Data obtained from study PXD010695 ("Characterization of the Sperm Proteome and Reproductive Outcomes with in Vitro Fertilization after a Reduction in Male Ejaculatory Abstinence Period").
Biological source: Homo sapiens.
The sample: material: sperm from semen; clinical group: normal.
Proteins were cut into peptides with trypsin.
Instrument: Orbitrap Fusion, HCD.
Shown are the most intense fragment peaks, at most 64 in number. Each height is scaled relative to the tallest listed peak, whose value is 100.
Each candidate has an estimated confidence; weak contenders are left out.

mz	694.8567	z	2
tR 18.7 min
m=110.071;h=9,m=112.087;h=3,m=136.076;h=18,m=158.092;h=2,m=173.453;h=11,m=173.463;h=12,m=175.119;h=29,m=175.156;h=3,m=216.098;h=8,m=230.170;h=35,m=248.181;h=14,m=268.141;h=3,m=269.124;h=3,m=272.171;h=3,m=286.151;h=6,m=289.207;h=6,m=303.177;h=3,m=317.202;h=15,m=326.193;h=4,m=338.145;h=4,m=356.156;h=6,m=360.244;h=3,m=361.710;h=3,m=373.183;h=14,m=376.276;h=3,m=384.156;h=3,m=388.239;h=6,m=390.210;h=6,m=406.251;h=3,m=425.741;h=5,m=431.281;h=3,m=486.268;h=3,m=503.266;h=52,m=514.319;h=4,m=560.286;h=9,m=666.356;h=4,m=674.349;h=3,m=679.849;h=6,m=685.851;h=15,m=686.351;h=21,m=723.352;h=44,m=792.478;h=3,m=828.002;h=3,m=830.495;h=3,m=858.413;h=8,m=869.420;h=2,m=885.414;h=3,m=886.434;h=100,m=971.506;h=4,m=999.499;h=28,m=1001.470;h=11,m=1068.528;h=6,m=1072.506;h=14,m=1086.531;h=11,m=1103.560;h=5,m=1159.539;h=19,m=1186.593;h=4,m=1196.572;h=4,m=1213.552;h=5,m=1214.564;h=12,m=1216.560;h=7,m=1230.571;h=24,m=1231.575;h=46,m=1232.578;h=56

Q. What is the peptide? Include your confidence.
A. (+229.16)-SAN(+0.98)GYYLSQR - 99%

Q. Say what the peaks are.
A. 112.09: imm R-NH3, 136.08: imm Y, 158.09: y1-NH3, 175.12: y1, 216.10: int(SQ), 230.17: tag ion, 286.15: y2-NH3, 289.21: a1, 303.18: y2, 317.20: b1, 360.24: a2, 373.18: y3-NH3, 384.16: int(GYY), 388.24: b2, 390.21: y3, 486.27: y4-NH3, 503.27: b3, 560.29: b4, 666.36: y5, 685.85: p-H2O++, 686.35: p-H2O++ iso1, 723.35: b5, 869.42: y7-NH3, 886.43: y7, 971.51: a7, 999.50: b7, 1001.47: y8, 1068.53: b8-H2O, 1072.51: y9, 1086.53: b8, 1196.57: b9-H2O

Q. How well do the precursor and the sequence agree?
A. A theoretical m/z of 694.8540 puts the error at +3.9 ppm.

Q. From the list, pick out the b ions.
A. b1, b2, b3, b4, b5, b7 and b8.